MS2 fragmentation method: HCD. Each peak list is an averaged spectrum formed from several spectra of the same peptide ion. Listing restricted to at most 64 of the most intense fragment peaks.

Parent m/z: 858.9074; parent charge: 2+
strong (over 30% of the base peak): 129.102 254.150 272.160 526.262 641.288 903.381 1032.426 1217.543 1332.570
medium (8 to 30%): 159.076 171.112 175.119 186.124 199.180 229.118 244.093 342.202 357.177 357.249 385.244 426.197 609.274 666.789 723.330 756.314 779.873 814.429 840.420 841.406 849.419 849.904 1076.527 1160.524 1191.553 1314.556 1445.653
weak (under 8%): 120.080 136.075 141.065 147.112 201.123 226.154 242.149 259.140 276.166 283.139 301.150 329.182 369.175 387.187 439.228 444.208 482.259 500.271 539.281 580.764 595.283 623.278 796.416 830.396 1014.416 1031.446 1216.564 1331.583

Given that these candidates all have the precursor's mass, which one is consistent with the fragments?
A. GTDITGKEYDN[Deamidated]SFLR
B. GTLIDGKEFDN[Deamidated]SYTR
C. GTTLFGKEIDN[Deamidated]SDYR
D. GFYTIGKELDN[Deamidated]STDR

B, sequence GTLIDGKEFDN[Deamidated]SYTR.

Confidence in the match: 0.99
Assigned peaks:
Imm-F 120.080
Imm-Y 136.075
b2-18 141.065
b2 159.076
y1 175.119
internal GK 186.124
internal ID-28 201.123
internal ID 229.118
b3-18 254.150
y2-17 259.140
b3 272.160
y2 276.166
internal DGK 301.150
internal LID 342.202
a4 357.249
b4 385.244
y3 439.228
b5-18 482.259
b5 500.271
y4 526.262
b6-18 539.281
y9(2+) 580.764
y10(2+) 609.274
y5-18 623.278
y5 641.288
y11(2+) 666.789
y12(2+) 723.330
y6 756.314
y13(2+) 779.873
b8-18 796.416
b8 814.429
y14(2+) 830.396
parent-18(2+) 849.904
y7 903.381
y8-18 1014.416
y8 1032.426
b10 1076.527
y9 1160.524
b11 1191.553
y10 1217.543
y11-18 1314.556
y11 1332.570
y12 1445.653